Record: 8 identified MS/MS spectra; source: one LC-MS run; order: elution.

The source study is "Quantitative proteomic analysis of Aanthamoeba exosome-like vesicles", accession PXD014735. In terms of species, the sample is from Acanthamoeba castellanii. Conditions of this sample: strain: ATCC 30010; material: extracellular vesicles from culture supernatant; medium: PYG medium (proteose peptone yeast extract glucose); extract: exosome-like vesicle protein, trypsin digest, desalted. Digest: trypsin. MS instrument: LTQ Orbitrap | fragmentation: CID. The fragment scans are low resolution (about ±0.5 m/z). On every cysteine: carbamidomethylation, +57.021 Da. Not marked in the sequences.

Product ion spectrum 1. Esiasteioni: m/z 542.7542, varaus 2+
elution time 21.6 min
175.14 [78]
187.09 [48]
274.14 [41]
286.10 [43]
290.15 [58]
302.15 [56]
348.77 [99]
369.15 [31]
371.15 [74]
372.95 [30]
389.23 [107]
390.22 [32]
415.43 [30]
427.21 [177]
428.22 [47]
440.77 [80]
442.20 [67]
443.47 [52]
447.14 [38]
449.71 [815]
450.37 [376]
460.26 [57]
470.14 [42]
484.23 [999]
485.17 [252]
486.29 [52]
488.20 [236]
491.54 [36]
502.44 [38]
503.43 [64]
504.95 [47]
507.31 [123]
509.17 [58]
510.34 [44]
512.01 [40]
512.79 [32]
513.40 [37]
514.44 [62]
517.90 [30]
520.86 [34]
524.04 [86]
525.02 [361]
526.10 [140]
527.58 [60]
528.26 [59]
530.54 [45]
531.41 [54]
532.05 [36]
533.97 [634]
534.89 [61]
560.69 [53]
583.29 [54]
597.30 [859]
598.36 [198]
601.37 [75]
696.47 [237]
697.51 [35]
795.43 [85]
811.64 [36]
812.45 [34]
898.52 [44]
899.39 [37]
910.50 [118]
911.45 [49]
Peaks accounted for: {"175.14": "y1", "290.15": "y2", "427.21": "y3", "484.23": "y4", "597.30": "y5", "696.47": "y6", "348.77": "y6^2", "898.52": "y8", "449.71": "y8^2", "507.31": "y9^2", "187.09": "b2", "274.14": "b3", "389.23": "b4", "488.20": "b5", "601.37": "b6", "795.43": "b8", "910.50": "b9", "440.77": "y8-H2O^2", "371.15": "b4-H2O", "470.14": "b5-H2O", "583.29": "b6-H2O", "460.26": "a5", "533.97": "precursor-H2O^2", "390.22": "b4 13C", "428.22": "y3 13C", "485.17": "y4 13C", "598.36": "y5 13C", "697.51": "y6 13C", "911.45": "b9 13C"}
Assignment: ADSDVLGHDR
Estimated confidence: 99%
Backbone bonds with an ion: 9 of 9; Taxon: Acanthamoeba castellanii

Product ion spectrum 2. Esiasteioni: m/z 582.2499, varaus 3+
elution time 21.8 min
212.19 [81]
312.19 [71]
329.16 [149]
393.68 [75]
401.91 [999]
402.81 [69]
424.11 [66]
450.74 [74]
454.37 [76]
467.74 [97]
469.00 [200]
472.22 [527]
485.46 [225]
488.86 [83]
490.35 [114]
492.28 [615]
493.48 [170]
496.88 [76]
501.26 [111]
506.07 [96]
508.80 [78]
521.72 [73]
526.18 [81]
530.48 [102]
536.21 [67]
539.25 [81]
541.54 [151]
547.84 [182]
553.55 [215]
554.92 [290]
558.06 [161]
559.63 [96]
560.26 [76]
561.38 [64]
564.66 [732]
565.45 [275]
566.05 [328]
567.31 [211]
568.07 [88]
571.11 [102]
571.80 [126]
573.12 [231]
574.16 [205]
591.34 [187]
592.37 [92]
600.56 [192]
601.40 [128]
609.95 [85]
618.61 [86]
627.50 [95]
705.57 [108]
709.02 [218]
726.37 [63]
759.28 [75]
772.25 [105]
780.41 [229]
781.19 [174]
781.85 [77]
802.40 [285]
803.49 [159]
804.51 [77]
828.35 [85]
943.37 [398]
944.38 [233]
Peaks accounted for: {"329.16": "y3", "492.28": "y4", "591.34": "y5", "705.57": "y6", "802.40": "y7", "401.91": "y7^2", "780.41": "y13^2", "828.35": "b7", "943.37": "b8", "472.22": "b8^2", "627.50": "b11^2", "709.02": "b12^2", "312.19": "y3-NH3", "493.48": "y4 13C", "592.37": "y5 13C", "803.49": "y7 13C", "944.38": "b8 13C"}
Assignment: GKDCDDHDPNVYPGR
Estimated confidence: 99%
Backbone bonds with an ion: 7 of 14; Taxon: Acanthamoeba castellanii

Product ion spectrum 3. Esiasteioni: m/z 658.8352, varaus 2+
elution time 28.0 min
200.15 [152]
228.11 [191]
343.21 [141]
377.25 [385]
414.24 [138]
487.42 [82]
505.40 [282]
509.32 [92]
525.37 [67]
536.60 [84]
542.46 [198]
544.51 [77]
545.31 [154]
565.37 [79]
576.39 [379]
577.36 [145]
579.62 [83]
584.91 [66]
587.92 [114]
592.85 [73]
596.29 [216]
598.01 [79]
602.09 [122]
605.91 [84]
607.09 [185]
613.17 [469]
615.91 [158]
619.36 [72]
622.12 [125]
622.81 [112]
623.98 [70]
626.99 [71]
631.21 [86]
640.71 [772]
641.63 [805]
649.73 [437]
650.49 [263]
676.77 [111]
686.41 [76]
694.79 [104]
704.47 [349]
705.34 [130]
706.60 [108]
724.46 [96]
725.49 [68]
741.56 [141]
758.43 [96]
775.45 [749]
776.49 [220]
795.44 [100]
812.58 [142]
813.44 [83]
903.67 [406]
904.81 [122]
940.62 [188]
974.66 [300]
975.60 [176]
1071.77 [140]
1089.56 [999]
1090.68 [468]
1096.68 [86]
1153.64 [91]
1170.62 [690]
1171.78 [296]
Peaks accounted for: {"377.25": "y3", "505.40": "y4", "576.39": "y5", "704.47": "y6", "775.45": "y7", "903.67": "y8", "974.66": "y9", "1089.56": "y10", "545.31": "y10^2", "602.09": "y11^2", "228.11": "b2", "343.21": "b3", "414.24": "b4", "542.46": "b5", "613.17": "b6", "741.56": "b7", "812.58": "b8", "940.62": "b9", "1170.62": "b11", "487.42": "y4-H2O", "686.41": "y6-H2O", "758.43": "y7-NH3", "592.85": "y11-H2O^2", "525.37": "b5-NH3", "596.29": "b6-NH3", "724.46": "b7-NH3", "795.44": "b8-NH3", "1153.64": "b11-NH3", "200.15": "a2", "649.73": "precursor-H2O^2", "577.36": "y5 13C", "705.34": "y6 13C", "776.49": "y7 13C", "813.44": "b8 13C", "904.81": "y8 13C", "975.60": "y9 13C", "1090.68": "y10 13C", "1171.78": "b11 13C"}
Assignment: NLDAQAQAQMVK
Estimated confidence: 99%
Backbone bonds with an ion: 10 of 11; Taxon: Acanthamoeba castellanii

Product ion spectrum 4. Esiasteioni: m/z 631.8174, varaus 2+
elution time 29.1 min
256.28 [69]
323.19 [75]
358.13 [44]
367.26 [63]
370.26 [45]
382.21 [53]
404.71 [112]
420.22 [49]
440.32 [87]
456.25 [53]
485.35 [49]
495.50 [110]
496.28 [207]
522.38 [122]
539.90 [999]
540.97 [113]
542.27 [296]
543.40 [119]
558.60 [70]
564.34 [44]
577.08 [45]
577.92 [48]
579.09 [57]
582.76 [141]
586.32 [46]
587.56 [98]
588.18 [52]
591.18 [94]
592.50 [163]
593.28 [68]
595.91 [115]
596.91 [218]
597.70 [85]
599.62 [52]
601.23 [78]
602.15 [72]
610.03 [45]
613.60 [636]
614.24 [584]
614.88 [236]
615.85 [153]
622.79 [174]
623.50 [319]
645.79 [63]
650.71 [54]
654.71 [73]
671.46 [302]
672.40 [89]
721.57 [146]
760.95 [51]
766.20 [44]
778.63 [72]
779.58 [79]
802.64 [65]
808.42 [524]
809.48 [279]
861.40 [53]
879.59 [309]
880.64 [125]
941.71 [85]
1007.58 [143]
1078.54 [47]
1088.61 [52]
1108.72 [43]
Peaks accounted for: {"485.35": "y3", "542.27": "y4", "671.46": "y5", "808.42": "y6", "404.71": "y6^2", "879.59": "y7", "440.32": "y7^2", "1007.58": "y8", "1078.54": "y9", "539.90": "y9^2", "256.28": "b3", "592.50": "b6", "721.57": "b7", "778.63": "b8", "941.71": "b9", "1088.61": "b10", "861.40": "y7-H2O", "495.50": "y8-H2O^2", "587.56": "y10-H2O^2", "367.26": "b4-NH3", "622.79": "precursor-H2O^2", "543.40": "y4 13C", "672.40": "y5 13C", "809.48": "y6 13C", "880.64": "y7 13C"}
Assignment: ALAQAHEGYFR
Estimated confidence: 99%
Backbone bonds with an ion: 9 of 10; Taxon: Acanthamoeba castellanii

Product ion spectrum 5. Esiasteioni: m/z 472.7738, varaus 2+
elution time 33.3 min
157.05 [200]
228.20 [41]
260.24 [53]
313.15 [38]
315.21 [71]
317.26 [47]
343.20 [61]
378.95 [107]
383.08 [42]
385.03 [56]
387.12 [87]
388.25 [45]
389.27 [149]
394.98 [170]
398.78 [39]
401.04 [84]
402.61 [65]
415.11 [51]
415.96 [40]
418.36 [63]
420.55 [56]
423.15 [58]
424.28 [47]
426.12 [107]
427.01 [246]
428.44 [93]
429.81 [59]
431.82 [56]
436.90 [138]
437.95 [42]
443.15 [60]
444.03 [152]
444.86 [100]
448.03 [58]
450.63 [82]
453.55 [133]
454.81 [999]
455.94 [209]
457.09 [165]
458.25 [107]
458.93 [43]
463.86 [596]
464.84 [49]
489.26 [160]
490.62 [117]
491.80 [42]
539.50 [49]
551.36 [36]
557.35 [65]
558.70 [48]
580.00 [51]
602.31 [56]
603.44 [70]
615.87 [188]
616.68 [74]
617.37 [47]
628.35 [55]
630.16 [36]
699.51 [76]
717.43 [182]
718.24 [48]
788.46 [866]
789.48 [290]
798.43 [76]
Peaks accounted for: {"317.26": "y3", "388.25": "y4", "489.26": "y5", "602.31": "y6", "717.43": "y7", "788.46": "y8", "394.98": "y8^2", "157.05": "b2", "343.20": "b4", "557.35": "b6", "628.35": "b7", "798.43": "b9", "315.21": "a4", "463.86": "precursor-H2O^2", "718.24": "y7 13C", "789.48": "y8 13C"}
Assignment: GVADLTAAVK
Estimated confidence: 99%
Backbone bonds with an ion: 7 of 9; Taxon: Acanthamoeba castellanii

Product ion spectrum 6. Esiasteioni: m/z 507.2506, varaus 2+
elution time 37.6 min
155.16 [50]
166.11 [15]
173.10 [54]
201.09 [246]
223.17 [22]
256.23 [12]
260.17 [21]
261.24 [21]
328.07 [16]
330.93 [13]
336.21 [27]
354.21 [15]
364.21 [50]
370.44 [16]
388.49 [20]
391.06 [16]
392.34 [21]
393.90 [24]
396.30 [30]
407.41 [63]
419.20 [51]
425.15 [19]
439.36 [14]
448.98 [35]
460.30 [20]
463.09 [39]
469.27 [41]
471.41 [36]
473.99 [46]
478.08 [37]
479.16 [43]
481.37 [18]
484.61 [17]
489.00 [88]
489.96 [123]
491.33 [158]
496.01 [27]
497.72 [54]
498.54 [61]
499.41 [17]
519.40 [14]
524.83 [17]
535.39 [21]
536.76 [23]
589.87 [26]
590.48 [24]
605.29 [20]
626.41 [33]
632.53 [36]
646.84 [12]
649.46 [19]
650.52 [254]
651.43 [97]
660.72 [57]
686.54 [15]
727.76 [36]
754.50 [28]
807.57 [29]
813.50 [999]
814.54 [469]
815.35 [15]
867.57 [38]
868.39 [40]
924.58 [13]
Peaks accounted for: {"260.17": "y2", "388.49": "y3", "535.39": "y4", "650.52": "y5", "813.50": "y6", "407.41": "y6^2", "201.09": "b2", "364.21": "b3", "479.16": "b4", "626.41": "b5", "754.50": "b6", "867.57": "b7", "632.53": "y5-H2O", "173.10": "a2", "336.21": "a3", "651.43": "y5 13C", "814.54": "y6 13C"}
Assignment: AEYDFQIK
Estimated confidence: 99%
Backbone bonds with an ion: 6 of 7; Taxon: Acanthamoeba castellanii

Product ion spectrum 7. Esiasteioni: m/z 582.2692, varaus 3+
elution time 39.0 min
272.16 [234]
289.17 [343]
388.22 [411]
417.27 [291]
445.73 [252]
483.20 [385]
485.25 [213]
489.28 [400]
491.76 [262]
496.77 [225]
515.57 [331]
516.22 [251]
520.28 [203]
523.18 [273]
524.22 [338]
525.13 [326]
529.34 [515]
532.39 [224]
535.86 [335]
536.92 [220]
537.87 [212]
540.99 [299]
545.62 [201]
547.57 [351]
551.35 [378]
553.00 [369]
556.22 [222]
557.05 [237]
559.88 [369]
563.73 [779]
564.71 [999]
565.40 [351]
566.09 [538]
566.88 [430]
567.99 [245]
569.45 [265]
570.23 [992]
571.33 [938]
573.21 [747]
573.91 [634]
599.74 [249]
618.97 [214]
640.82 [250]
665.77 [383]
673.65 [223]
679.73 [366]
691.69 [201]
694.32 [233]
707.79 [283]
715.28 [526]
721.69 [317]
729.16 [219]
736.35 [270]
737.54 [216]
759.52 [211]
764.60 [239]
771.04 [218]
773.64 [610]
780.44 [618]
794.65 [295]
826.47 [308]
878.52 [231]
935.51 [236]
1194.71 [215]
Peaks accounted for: {"289.17": "y2", "388.22": "y3", "551.35": "y4", "780.44": "y6", "515.57": "y8^2", "715.28": "b6", "878.52": "b7", "483.20": "b8^2", "679.73": "b11^2", "729.16": "b12^2", "272.16": "y2-NH3", "771.04": "y13-H2O^2"}
Assignment: WVDSVQYSNDYVNR
Estimated confidence: 90%
Backbone bonds with an ion: 6 of 13; Taxon: Acanthamoeba castellanii

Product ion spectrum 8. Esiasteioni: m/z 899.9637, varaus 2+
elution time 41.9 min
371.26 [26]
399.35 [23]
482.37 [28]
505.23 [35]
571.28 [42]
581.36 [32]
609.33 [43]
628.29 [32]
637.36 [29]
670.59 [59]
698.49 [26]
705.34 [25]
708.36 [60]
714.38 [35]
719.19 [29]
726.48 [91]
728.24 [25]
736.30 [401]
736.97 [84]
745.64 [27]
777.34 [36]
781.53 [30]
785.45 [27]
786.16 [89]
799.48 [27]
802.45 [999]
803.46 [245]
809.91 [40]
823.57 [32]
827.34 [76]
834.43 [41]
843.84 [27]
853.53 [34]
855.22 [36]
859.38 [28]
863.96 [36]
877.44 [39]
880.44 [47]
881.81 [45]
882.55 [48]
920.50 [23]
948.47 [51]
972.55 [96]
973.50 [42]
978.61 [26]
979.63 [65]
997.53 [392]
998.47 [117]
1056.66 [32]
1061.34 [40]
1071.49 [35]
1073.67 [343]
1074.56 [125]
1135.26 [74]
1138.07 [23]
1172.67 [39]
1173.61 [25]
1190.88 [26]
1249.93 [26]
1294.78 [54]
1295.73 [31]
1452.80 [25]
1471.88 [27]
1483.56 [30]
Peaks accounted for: {"505.23": "y5", "705.34": "y7", "802.45": "y8", "972.55": "y10", "1073.67": "y11", "1172.67": "y12", "1471.88": "y15", "736.30": "y15^2", "786.16": "y16^2", "726.48": "b7", "827.34": "b8", "997.53": "b10", "1294.78": "b13", "1452.80": "b15", "785.45": "y8-NH3", "1056.66": "y11-NH3", "609.33": "b6-H2O", "708.36": "b7-H2O", "880.44": "b9-H2O", "979.63": "b10-H2O", "698.49": "a7", "799.48": "a8", "803.46": "y8 13C", "973.50": "y10 13C", "998.47": "b10 13C", "1074.56": "y11 13C", "1173.61": "y12 13C", "1295.73": "b13 13C"}
Assignment: LDVPSDVTAVPTVSADGR
Estimated confidence: 99%
Backbone bonds with an ion: 9 of 17; Taxon: Acanthamoeba castellanii